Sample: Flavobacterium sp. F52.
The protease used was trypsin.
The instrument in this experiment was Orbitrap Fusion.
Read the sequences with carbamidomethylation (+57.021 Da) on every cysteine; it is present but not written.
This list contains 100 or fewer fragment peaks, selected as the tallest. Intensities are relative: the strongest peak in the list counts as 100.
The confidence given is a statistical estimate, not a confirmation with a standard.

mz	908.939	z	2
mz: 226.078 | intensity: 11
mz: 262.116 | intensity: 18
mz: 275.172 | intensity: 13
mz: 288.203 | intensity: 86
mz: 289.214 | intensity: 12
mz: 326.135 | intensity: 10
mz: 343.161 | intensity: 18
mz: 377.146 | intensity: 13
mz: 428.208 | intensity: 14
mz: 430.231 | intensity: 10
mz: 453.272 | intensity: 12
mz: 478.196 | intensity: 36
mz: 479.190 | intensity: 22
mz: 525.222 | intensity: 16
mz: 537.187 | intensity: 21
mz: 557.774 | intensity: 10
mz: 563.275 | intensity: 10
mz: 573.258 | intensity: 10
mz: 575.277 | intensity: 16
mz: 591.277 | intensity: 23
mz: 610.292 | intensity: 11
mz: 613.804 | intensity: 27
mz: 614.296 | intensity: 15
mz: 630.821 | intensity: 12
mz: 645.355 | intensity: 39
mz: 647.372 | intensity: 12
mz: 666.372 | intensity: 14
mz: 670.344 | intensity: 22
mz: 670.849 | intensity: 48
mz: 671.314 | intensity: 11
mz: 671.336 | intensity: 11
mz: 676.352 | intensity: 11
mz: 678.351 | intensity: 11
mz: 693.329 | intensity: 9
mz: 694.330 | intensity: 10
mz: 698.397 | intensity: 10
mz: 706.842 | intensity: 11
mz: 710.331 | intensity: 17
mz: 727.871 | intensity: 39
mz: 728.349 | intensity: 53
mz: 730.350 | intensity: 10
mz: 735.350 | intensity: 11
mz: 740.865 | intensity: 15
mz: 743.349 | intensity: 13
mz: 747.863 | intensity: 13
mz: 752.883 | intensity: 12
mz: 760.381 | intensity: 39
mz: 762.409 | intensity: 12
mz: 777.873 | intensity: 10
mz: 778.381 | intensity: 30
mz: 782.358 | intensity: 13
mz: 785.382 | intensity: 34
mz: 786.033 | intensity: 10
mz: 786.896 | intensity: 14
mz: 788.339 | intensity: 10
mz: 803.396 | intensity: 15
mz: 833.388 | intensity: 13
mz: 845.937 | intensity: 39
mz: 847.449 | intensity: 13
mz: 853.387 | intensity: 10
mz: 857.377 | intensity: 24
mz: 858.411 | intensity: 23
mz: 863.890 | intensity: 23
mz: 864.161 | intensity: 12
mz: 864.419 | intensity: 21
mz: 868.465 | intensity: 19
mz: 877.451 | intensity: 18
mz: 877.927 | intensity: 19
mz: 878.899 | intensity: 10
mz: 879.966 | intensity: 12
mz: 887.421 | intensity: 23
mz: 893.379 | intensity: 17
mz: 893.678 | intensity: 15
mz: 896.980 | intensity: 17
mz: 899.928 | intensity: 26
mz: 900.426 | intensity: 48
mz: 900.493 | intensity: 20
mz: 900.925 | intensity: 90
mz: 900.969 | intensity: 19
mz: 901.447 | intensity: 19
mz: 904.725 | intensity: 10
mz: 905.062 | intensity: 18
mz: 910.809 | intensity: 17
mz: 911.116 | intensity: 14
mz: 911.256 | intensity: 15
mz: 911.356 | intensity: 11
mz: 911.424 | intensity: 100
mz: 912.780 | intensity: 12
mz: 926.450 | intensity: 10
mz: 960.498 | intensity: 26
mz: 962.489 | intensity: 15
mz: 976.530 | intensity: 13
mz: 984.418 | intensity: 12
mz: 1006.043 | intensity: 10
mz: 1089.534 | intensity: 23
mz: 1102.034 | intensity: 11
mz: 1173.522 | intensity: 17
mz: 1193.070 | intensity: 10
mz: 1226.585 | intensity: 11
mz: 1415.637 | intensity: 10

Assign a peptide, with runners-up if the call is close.
TFNDIHESLDIEDLR, probability 99%

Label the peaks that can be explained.
y2 = 288.203, internal NDI = 343.161, internal FND = 377.146, b4 = 478.196, b5-H2O = 573.258, b5 = 591.277, y10²⁺ = 613.804, y5 = 645.355, y11²⁺ = 670.344, b6-H2O = 710.331, y12²⁺ = 727.871, y6-NH3 = 743.349, y6 = 760.381, b7 = 857.377, y14²⁺ = 858.411, precursor-H2O²⁺ = 899.928, precursor-NH3²⁺ = 900.426, precursor-NH3²⁺ M+1 = 900.925, y8 = 960.498, y9 = 1089.534, y10 = 1226.585

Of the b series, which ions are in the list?
b4, b5 and b7.